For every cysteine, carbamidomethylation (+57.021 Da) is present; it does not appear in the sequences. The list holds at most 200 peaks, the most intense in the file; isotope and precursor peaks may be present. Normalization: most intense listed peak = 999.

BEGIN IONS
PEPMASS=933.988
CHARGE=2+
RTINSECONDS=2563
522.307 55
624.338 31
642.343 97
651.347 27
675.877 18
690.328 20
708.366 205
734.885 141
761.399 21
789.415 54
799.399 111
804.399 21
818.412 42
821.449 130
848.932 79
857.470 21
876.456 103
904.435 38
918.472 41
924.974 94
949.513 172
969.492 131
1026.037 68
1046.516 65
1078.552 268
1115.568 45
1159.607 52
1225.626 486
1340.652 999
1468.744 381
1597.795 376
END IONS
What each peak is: y4 522.307; y5 +E 651.347; y6 +G 708.366; y7 +I 821.449; y8 +Q 949.513; y9 +E 1078.552; y10 +F 1225.626; y11 +D 1340.652; y12 +K 1468.744; y12 2+ 734.885; y13 +E 1597.795; y13 2+ 799.399; y14 2+ +V 848.932; b6 642.343; b7 +F 789.415; b8 +E 918.472; b9 +Q 1046.516; b10 +I 1159.607; b6-H2O 624.338; parent-H2O 2+ 924.974
Best hit: GLVEKDFEQIGEFLSR
Probability correct: 0.99
Other possibilities: none close
PTMs: none
Formula: C84H131N21O27
Monoisotopic mass: 1865.9523 Da
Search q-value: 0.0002
Precursor neutral mass: 1865.961 Da
Residues the ladder does not order: G1-L2, F13-R16

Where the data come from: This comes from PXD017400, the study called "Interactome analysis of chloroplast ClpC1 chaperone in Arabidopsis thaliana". The sample analysed here came from Arabidopsis thaliana. Sample details: material: rosette leaf, StrepTactin affinity eluate. Enzymatic digestion was performed using trypsin. Spectrometer: Q Exactive.